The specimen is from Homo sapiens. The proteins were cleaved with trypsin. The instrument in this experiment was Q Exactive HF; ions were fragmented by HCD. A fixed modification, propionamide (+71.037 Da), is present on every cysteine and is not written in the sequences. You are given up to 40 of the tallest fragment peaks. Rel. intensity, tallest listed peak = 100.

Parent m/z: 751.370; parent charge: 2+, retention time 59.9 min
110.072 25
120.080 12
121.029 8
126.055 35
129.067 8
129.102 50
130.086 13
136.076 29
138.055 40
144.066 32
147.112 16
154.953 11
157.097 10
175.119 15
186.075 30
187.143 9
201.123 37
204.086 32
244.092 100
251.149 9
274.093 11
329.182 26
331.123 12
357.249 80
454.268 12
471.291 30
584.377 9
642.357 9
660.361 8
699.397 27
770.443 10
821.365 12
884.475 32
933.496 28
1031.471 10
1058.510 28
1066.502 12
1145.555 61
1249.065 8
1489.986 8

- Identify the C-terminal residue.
  Lysine (K)

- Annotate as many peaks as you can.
  y1 = 147.112, y3 = 357.249, y4 = 471.291, y5 = 584.377, y6 = 699.397, y7 = 770.443, y8 = 884.475, y9 = 1058.510, y10 = 1145.555, b2 = 129.067, b3 = 244.092, y1-H2O = 129.102, y1-NH3 = 130.086, y4-NH3 = 454.268, int(IS) = 201.123

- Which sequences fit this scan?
  AGDISCNADINPLK (prob. 99%)

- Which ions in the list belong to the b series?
  b2 and b3.

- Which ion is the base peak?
  The peak at m/z 244.092 comes from b3, that is, the first 3 residues (AGD), charge 1+.